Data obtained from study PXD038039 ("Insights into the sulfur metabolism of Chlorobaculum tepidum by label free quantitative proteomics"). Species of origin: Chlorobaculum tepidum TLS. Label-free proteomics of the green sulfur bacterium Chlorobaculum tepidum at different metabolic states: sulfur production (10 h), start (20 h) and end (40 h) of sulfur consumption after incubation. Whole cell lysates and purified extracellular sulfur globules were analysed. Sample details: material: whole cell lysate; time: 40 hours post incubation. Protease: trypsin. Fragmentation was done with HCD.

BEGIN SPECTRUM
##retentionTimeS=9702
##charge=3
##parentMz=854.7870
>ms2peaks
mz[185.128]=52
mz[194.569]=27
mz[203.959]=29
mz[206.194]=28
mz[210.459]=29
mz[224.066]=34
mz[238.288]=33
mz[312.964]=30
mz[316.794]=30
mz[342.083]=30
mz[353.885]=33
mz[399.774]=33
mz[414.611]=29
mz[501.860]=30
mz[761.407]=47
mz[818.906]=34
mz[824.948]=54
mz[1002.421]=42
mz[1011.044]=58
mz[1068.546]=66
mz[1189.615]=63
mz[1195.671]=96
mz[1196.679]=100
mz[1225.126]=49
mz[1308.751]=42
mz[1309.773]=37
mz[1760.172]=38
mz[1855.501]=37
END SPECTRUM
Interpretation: LAEIDSLGDLVSRREEELLNYK
Confidence in the match: about even, 60%
Precursor neutral mass: 2561.339 Da
Annotated peaks: y18++ at 1068.55, y20++ at 1189.62, y17++ at 1011.04, y13++ at 824.95, b2 at 185.13, y21++ at 1225.13, y6-H2O at 761.41